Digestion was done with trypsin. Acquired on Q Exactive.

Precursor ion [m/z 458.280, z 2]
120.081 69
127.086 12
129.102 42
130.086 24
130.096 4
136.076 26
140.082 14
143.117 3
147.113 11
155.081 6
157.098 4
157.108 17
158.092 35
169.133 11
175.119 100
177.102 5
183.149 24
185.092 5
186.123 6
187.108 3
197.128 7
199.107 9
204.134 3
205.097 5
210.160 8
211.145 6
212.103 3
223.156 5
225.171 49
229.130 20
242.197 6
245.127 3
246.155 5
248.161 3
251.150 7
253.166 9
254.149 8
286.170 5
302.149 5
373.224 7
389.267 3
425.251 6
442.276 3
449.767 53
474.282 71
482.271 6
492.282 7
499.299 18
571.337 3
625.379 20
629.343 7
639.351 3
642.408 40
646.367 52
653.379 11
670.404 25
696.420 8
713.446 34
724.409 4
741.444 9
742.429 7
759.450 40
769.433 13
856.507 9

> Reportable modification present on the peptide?
None.

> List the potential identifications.
  RIFGPVAR | 99%

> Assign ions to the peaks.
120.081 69 immonium F
127.086 12 internal GP-CO
129.102 42 n/a
130.086 24 n/a
130.096 4 n/a
136.076 26 n/a
140.082 14 n/a
143.117 3 n/a
147.113 11 n/a
155.081 6 internal GP
157.098 4 n/a
157.108 17 y1-H2O
158.092 35 y1-NH3
169.133 11 internal PV-CO
175.119 100 y1
177.102 5 internal FG-CO
183.149 24 n/a
185.092 5 n/a
186.123 6 n/a
187.108 3 n/a
197.128 7 internal PV
199.107 9 n/a
204.134 3 n/a
205.097 5 internal FG
210.160 8 n/a
211.145 6 n/a
212.103 3 n/a
223.156 5 n/a
225.171 49 n/a
229.130 20 y2-NH3
242.197 6 a2
245.127 3 n/a
246.155 5 y2
248.161 3 n/a
251.150 7 n/a
253.166 9 b2-NH3
254.149 8 internal GPV
286.170 5 b5++
302.149 5 internal FGP
373.224 7 n/a
389.267 3 a3
425.251 6 y4-NH3
442.276 3 y4
449.767 53 parent-NH3++
474.282 71 b4
482.271 6 y5-NH3
492.282 7 n/a
499.299 18 y5
571.337 3 b5
625.379 20 n/a
629.343 7 y6-NH3
639.351 3 n/a
642.408 40 a6
646.367 52 y6
653.379 11 b6-NH3
670.404 25 b6
696.420 8 n/a
713.446 34 a7
724.409 4 b7-NH3
741.444 9 b7
742.429 7 y7-NH3
759.450 40 y7
769.433 13 n/a
856.507 9 n/a

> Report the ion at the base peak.
m/z 175.119 is due to y1, that is, the last residue (R), charge 1+.

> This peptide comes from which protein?
Large ribosomal subunit protein uL14 (rplN, Q73PM2), residues 97 to 104.